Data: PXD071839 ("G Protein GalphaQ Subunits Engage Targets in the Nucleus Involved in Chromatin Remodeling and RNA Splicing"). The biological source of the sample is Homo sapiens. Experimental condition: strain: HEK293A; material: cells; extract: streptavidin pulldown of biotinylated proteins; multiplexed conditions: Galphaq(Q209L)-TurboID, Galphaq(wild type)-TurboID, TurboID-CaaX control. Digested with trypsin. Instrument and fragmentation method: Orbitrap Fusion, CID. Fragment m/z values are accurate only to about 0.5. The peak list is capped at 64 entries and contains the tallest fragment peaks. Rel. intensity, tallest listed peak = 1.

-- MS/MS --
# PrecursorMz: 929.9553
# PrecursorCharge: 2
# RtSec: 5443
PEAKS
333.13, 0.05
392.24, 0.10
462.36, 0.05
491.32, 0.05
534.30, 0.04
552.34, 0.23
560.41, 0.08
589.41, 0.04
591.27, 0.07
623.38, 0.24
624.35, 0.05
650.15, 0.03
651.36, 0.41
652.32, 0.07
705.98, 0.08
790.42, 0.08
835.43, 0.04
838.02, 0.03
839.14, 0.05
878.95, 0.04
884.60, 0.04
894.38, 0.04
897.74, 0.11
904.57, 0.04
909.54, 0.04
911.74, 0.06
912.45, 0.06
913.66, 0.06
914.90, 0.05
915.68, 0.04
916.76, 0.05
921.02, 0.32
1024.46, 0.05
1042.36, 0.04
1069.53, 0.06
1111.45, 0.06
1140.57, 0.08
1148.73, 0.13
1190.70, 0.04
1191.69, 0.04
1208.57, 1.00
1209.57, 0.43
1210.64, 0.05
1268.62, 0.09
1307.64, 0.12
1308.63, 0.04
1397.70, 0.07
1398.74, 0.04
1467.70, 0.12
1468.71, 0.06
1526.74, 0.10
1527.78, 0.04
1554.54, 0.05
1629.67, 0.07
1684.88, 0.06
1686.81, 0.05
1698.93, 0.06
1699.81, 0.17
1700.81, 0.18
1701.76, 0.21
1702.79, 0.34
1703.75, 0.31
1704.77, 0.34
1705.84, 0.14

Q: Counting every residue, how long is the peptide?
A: Residue count: 14.

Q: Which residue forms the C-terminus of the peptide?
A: The residue is arginine (R).

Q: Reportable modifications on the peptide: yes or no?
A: Yes. Modification(s): a TMTpro tag on the N-terminus and carbamidomethylation on C2.

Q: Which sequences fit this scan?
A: [TMTpro]-SC[Carbamidomethyl]VPSSFAQEESAR (near certain)

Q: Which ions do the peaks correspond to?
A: y3 333.13; b1 392.24; y4 462.36; b2-H2O 534.30; b2 552.34; y5 591.27; a3 623.38; b3 651.36; b3 isotope 652.32; y7 790.42; b5 835.43; b6-H2O 904.57; prec-H2O(2+) 921.02; y9 1024.46; b7 1069.53; y10 1111.45; b8 1140.57; y11-H2O 1190.70; y11 1208.57; y11 isotope 1209.57; b9 1268.62; y12 1307.64; y12 isotope 1308.63; b10 1397.70; b10 isotope 1398.74; y13 1467.70; y13 isotope 1468.71; b11 1526.74; b11 isotope 1527.78; b13 1684.88

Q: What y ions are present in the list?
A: y3, y4, y5, y7, y9, y10, y11, y12 and y13.

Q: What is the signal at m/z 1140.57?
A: The peak at m/z 1140.57 is the ion b8, which here means the first 8 residues (SCVPSSFA), charge 1+.